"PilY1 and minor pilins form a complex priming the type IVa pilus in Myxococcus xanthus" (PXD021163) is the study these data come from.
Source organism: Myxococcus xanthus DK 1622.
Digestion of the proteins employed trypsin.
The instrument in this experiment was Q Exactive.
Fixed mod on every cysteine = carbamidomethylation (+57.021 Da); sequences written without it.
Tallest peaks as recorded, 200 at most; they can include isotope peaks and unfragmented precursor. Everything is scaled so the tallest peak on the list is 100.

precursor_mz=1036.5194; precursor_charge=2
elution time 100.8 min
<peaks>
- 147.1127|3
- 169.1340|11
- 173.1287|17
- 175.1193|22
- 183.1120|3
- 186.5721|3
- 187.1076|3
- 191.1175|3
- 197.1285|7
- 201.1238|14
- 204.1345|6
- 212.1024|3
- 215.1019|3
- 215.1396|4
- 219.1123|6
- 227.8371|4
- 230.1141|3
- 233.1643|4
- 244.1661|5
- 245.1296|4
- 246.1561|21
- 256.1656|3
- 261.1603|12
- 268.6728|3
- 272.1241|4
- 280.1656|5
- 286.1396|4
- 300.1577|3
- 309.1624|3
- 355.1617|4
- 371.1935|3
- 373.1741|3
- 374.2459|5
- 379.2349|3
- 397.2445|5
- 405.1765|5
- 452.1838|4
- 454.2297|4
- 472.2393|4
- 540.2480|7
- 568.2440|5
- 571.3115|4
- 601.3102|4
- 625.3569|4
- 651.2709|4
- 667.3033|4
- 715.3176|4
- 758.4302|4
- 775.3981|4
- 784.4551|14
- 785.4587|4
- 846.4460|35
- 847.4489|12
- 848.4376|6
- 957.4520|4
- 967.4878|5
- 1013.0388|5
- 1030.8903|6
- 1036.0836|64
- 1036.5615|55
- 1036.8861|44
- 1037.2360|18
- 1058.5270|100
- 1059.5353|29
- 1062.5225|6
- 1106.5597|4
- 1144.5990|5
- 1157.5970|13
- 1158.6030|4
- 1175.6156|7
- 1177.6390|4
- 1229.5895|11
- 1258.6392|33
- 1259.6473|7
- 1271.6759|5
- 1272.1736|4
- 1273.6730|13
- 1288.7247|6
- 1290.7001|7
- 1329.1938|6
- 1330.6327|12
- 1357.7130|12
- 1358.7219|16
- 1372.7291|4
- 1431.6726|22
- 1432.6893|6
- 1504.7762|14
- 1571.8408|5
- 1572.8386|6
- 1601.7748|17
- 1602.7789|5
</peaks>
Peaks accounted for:
| m/z | ion |
|---|---|
| 1058.5270 | y10 |
| 846.4460 | y8 |
| 1258.6392 | y12 |
| 1059.5353 | y10+i |
| 175.1193 | y1 |
| 246.1561 | y2 |
| 173.1287 | int. VT-CO |
| 1358.7219 | y13+i |
| 1504.7762 | y14 |
| 201.1238 | int. VT |
| 1157.5970 | y11 |
| 261.1603 | int. LF |
| 1357.7130 | y13 |
| 847.4489 | y8+i |
| 169.1340 | int. VP-CO |
| 540.2480 | a5 |
| 197.1285 | int. VP |
| 1259.6473 | y12+i |
| 219.1123 | b2 |
| 568.2440 | b5 |
| 397.2445 | int. VTVP |
| 405.1765 | b4 |
| 715.3176 | b6 |
| 233.1643 | int. LF-CO |
| 1158.6030 | y11+i |
| 472.2393 | y9-H2O^2 |
| 191.1175 | a2 |
| 183.1120 | int. VT-H2O |
Proposed sequence: AFEGYFVTVPDAPGLFDAR
Est. probability: 90%
Next best: -
Theoretical neutral mass: 2071.0051 Da
Precursor mass error: +9.2 ppm
Cleavages seen: 10 of 18
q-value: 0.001
Protein match: Acetyltransferase, GNAT family (MXAN_2615, Q1D939)
Residues: 21-39
Species: Myxococcus xanthus
Neutral mass: 2071.024 Da
Residues the ladder does not order: A1-F2, E3-G4, P10-D11, A12-D17